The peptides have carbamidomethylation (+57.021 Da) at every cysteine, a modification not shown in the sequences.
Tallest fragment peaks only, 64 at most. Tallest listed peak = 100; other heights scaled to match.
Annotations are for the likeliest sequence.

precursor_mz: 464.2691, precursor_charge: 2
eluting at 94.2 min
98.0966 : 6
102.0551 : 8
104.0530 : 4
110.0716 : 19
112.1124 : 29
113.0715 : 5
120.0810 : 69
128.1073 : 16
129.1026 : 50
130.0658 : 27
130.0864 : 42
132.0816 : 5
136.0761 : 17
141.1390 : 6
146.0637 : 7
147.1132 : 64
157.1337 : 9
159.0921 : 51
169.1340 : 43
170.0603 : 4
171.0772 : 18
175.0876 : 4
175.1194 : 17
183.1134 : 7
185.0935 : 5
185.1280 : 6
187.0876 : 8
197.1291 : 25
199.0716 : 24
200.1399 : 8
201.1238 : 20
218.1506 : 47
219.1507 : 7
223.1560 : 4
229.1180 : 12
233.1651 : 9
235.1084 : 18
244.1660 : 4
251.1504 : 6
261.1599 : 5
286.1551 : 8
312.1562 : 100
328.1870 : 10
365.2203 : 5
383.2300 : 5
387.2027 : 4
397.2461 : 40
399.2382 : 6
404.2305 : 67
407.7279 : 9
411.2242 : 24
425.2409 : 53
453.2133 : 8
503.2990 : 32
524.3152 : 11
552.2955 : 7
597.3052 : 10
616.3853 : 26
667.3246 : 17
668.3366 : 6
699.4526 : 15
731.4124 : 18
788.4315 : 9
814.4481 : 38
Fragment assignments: 147.1132 (y_1 +K), 218.1506 (y_2 +A), 404.2305 (y_3 +W), 503.2990 (y_4 +V), 616.3853 (y_5 +L), 731.4124 (y_6 +D), 788.4315 (y_7 +G), 197.1291 (b_2 +[Delta:H(2)C(2)]-LG), 312.1562 (b_3 +D), 425.2409 (b_4 +L), 129.1026 (y_1-H2O), 130.0864 (y_1-NH3), 200.1399 (y_2-H2O), 201.1238 (y_2-NH3), 387.2027 (y_3-NH3), 112.1124 (a_1), 169.1340 (a_2), 397.2461 (a_4), 229.1180 (DL internal), 286.1551 (VW internal), 328.1870 (DLV internal), 399.2382 (LVW internal), 159.0921 (imm. W)
Call: [Delta:H(2)C(2)]-LGDLVWAK (80%); else none of these (20%)

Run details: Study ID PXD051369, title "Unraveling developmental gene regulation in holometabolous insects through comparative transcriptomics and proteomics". The sample was taken from Bombyx mori. Sample details: material: whole animal; time: pupa, day 3 post-pupation; stage: pupa. Protease used: trypsin. Mass spectrometer Orbitrap Exploris 480, fragmentation HCD.